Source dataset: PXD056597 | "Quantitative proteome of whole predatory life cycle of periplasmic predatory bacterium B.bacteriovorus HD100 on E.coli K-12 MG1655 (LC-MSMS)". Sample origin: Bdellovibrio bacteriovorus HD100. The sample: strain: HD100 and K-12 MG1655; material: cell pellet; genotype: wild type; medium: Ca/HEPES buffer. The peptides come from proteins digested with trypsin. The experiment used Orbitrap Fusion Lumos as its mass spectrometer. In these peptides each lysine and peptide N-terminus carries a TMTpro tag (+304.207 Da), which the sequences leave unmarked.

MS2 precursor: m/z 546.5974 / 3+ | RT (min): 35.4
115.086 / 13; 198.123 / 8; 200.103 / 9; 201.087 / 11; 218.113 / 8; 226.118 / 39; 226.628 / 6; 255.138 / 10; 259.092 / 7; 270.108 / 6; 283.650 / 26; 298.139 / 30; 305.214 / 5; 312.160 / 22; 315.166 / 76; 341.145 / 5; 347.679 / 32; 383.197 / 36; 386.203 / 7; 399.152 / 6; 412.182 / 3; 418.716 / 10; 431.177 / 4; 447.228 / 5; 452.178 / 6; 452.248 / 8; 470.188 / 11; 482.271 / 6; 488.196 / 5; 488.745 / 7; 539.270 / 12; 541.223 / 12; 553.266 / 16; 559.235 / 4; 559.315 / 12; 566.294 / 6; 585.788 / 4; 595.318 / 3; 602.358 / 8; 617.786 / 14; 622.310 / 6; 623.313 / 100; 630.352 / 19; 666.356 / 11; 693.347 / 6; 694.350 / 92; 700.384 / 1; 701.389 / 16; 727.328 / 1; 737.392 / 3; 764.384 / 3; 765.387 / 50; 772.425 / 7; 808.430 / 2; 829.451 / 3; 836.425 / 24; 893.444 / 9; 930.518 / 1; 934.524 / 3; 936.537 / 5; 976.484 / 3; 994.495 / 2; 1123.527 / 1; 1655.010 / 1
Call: M[+15.9949]GGGAAAGTEEAPQA
Probability correct: 99%
Chemical formula: C60[13C]7H109N17[15N]2O26S
Monoisotopic mass: 1636.7687 Da
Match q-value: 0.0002
Protein: Large ribosomal subunit protein uL10 (rplJ, Q6MJ05)
Residues the ladder does not order: Q14-A15
Matched peaks: 218.11 [y2], 315.17 [y3], 386.20 [y4], 452.25 [b1], 566.29 [b3], 623.31 [b4], 694.35 [b5], 765.39 [b6], 836.43 [b7], 893.44 [b8], 994.50 [b9], 1123.53 [b10], 200.10 [y2-H2O], 201.09 [y2-NH3], 298.14 [y3-NH3], 727.33 [y7-H2O], 559.32 [b4-CH4SO], 630.35 [b5-CH4SO], 701.39 [b6-CH4SO], 772.43 [b7-CH4SO], 829.45 [b8-CH4SO], 976.48 [b9-H2O], 595.32 [a4], 666.36 [a5], 737.39 [a6], 808.43 [a7], 198.12 [internal PQ-CO], 226.12 [internal PQ], 259.09 [internal EE], 431.18 [internal TEEA], 305.21 [intact tag]